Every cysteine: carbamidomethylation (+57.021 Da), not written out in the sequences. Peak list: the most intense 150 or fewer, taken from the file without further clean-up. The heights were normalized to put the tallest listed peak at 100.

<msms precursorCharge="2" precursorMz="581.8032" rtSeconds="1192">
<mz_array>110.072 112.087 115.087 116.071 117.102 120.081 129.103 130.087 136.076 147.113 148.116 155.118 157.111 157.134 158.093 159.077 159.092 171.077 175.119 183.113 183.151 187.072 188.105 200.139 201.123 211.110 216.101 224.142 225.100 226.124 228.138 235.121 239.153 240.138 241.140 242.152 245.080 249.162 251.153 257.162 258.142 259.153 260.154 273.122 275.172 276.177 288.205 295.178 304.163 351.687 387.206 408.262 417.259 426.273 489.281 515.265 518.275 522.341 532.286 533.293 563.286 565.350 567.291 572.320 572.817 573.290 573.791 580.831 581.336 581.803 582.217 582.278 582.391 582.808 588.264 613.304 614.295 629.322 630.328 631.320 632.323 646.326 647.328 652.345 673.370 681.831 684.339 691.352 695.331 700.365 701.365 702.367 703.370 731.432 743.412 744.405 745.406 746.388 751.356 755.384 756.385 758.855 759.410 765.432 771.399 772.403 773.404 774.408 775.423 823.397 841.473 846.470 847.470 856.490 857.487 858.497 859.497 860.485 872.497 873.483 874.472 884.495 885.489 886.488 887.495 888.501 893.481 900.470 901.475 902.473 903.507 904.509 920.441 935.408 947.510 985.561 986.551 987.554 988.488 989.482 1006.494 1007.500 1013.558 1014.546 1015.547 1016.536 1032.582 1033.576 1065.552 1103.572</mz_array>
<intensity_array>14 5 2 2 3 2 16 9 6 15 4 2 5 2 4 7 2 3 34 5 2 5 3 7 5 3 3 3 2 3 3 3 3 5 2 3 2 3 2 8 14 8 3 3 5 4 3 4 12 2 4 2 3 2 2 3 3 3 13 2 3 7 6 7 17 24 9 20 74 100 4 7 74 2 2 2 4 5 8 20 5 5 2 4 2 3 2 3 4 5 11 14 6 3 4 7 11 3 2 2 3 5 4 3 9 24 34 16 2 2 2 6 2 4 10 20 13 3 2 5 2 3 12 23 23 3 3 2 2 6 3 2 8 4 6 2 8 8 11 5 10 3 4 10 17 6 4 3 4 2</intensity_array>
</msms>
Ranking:
1. RFIDNLNDR (prob. 0.99)
Theoretical neutral mass: 1161.5891 Da | Error: +2.4 ppm | Cleavages seen: 6 of 8 | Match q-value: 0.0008 | Protein's organism: Bos taurus | Precursor neutral mass: 1161.592 Da | Order not shown by the fragments: F2-I3, N7-D8
Ions assigned:
y1	175.12
y5	631.32
y8	1006.49
b3	417.26
b4	532.29
b5	646.33
b6	759.41
b8	988.49
y1-NH3	158.09
y2-NH3	273.12
y5-H2O	613.30
y5-NH3	614.30
b4-NH3	515.27
p-NH3²⁺	573.29
p²⁺	581.80
imm. R-NH3	112.09
imm. F	120.08
b4+i	533.29
p-NH3²⁺+i	573.79
y5+i	632.32
b5+i	647.33
y8+i	1007.50

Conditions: The biological material was derived from Bos taurus. Experimental condition: strain: Holstein; material: rumen epithelium. The sample was digested using trypsin. Fragmentation: HCD; instrument: Q Exactive HF.